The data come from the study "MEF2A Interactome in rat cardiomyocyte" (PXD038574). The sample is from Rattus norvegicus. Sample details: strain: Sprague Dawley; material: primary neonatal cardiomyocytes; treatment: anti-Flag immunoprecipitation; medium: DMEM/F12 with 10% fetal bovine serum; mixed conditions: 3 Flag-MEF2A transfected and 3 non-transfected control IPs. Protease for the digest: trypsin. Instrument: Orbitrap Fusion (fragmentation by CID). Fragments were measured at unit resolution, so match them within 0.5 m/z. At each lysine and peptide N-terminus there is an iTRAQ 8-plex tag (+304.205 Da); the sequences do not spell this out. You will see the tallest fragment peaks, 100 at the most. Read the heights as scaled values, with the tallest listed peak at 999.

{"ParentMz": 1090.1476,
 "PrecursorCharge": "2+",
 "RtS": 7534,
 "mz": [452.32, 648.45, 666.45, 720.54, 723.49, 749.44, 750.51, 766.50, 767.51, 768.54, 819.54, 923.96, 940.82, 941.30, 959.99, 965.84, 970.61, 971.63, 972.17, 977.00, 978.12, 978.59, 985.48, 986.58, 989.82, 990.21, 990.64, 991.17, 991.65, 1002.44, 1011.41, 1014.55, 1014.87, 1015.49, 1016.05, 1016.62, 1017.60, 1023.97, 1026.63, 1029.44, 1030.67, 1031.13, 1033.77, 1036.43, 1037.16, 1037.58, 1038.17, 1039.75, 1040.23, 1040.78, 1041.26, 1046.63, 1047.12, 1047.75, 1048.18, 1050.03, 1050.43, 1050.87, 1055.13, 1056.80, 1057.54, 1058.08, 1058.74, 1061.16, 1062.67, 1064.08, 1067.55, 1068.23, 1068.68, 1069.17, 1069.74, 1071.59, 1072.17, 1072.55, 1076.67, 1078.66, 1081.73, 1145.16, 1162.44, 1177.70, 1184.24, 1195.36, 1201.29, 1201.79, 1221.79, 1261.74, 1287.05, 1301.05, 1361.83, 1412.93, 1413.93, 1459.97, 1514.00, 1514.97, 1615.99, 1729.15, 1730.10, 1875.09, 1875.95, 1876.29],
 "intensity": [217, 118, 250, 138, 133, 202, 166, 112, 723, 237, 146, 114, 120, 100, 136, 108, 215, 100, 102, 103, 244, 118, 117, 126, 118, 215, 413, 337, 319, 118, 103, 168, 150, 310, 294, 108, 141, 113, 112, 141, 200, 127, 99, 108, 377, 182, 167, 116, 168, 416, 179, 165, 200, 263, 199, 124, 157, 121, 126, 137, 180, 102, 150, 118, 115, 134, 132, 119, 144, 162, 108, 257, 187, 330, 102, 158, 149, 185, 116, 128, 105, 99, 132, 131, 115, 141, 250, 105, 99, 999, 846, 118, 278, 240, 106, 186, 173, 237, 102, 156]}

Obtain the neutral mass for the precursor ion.
2178.281 Da = 2 × (m/z − 1.00728).

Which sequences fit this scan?
FTITPPTAQVVGVLK
Confidence in the match: near certain

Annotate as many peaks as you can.
452.32  b1
648.45  b3-H2O
666.45  b3
720.54  y4
749.44  b4-H2O
767.51  b4
768.54  b4 M+1
819.54  y5
1046.63  y7
1062.67  b7
1201.79  y9-NH3
1261.74  b9
1412.93  y11
1413.93  y11 M+1
1459.97  b11
1514.00  y12
1514.97  y12 M+1
1615.99  b13
1729.15  b14
1730.10  b14 M+1

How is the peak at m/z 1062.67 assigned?
The peak at m/z 1062.67 belongs to b7, i.e. the first 7 residues (FTITPPT), charge 1+.

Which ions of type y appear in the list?
y4, y5, y7, y11 and y12.

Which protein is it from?
F-actin-capping protein subunit alpha-1 (Capza1, B2GUZ5), residues 179 to 193 (not unique: other genes encoding it, 1).

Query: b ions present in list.
b1, b3, b4, b7, b9, b11, b13 and b14.